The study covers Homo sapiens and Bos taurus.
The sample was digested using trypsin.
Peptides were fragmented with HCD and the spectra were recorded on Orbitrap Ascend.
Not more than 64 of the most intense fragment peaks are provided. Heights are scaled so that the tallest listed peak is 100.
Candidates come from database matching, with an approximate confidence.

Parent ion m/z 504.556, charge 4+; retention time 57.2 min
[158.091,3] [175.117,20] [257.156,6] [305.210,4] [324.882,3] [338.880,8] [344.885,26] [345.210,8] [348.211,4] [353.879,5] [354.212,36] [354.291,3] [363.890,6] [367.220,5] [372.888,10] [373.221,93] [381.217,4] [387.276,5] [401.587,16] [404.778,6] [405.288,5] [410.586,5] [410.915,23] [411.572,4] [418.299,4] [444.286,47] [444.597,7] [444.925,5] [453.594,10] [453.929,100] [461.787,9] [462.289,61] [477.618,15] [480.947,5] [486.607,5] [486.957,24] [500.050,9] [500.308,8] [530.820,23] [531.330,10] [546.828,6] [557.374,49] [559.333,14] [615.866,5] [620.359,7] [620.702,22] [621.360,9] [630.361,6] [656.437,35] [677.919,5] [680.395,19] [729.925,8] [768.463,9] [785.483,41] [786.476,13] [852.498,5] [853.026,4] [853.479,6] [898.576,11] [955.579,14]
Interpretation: (+304.21)-AK(+304.21)DHGLEVLGLVR
Confidence: confident, 99%
Mods: a TMTpro tag on the N-terminus and a TMTpro tag on K2
Formula: C78[13C]14H157N21[15N]4O24
Calculated monoisotopic mass: 2014.2184 Da
Explained intensity: 74%
Bond coverage: 10 of 12
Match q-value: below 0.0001
Protein: U8 snoRNA-decapping enzyme (NUDT16, Q96DE0)
Protein's organism: Homo sapiens
Measured neutral mass: 2014.195 Da
Residues whose order the peaks leave open: A1-K2, L11-V12
Ion assignments:
[158.091,3](y1-NH3+) [175.117,20](y1+) [257.156,6](y2-NH3+) [305.210,4](whole tag) [324.882,3](unassigned) [338.880,8](unassigned) [344.885,26](unassigned) [345.210,8](unassigned) [348.211,4](unassigned) [353.879,5](unassigned) [354.212,36](b4+++) [354.291,3](unassigned) [363.890,6](unassigned) [367.220,5](unassigned) [372.888,10](unassigned) [373.221,93](b5+++) [381.217,4](unassigned) [387.276,5](y3+) [401.587,16](unassigned) [404.778,6](b2++) [405.288,5](unassigned) [410.586,5](unassigned) [410.915,23](b6+++) [411.572,4](unassigned) [418.299,4](unassigned) [444.286,47](y4+) [444.597,7](unassigned) [444.925,5](unassigned) [453.594,10](unassigned) [453.929,100](b7+++) [461.787,9](unassigned) [462.289,61](b3++) [477.618,15](unassigned) [480.947,5](unassigned) [486.607,5](unassigned) [486.957,24](b8+++) [500.050,9](parent-H2O++++) [500.308,8](parent-NH3++++) [530.820,23](b4++) [531.330,10](unassigned) [546.828,6](y10++) [557.374,49](y5+) [559.333,14](b5++) [615.866,5](b6++) [620.359,7](unassigned) [620.702,22](unassigned) [621.360,9](unassigned) [630.361,6](unassigned) [656.437,35](y6+) [677.919,5](unassigned) [680.395,19](b7++) [729.925,8](b8++) [768.463,9](y7-NH3+) [785.483,41](y7+) [786.476,13](b9++) [852.498,5](unassigned) [853.026,4](unassigned) [853.479,6](unassigned) [898.576,11](y8+) [955.579,14](y9+)